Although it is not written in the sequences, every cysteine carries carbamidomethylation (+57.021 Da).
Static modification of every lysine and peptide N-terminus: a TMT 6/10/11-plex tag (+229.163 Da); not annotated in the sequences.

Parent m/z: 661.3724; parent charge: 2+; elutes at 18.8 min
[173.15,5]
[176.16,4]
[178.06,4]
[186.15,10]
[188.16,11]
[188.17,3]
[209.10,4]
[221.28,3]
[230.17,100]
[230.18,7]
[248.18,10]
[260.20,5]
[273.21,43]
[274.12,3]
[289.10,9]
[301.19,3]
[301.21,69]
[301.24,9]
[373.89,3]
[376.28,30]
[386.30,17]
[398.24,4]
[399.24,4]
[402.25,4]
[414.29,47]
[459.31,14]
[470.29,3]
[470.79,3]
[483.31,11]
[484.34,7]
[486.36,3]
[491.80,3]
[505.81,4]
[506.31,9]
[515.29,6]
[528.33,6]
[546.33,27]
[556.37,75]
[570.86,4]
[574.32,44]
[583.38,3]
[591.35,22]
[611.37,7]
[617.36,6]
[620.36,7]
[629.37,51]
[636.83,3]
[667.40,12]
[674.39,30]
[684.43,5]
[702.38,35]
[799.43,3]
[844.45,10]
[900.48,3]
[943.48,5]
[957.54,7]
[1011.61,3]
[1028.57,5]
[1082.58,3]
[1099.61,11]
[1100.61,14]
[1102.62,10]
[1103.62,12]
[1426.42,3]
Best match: ALCQPM[+15.9949]K
Posterior probability: 98%
Chemical formula: C51[13C]8H102N12[15N]2O15S2; Calculated monoisotopic mass: 1320.7300 Da; Precursor mass error: +0.2 ppm; Bond coverage: 6 of 6; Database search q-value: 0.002; From protein: Spectrin beta chain, non-erythrocytic 2 (Sptbn2, Q9QWN8); Position in protein: 1472-1478; Organism: Rattus norvegicus; Measured neutral mass: 1320.730 Da; Stretches of unproven order: none
Labelled peaks: {"376.28": "y(1)", "620.36": "y(3)", "301.21": "b(1)", "414.29": "b(2)", "574.32": "b(3)", "702.38": "b(4)", "799.43": "b(5)", "459.31": "y(2)-CH4SO", "556.37": "y(3)-CH4SO", "684.43": "y(4)-CH4SO", "844.45": "y(5)-CH4SO", "957.54": "y(6)-CH4SO", "273.21": "a(1)", "386.30": "a(2)", "546.33": "a(3)", "674.39": "a(4)", "629.37": "prec-CH4SO^2", "230.17": "tag ion"}

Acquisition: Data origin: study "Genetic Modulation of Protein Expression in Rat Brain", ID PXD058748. The sample is from Rattus norvegicus. Recorded for this sample: material: whole brain. Proteolysis was carried out with trypsin. Fragmentation: HCD; instrument: Orbitrap Fusion.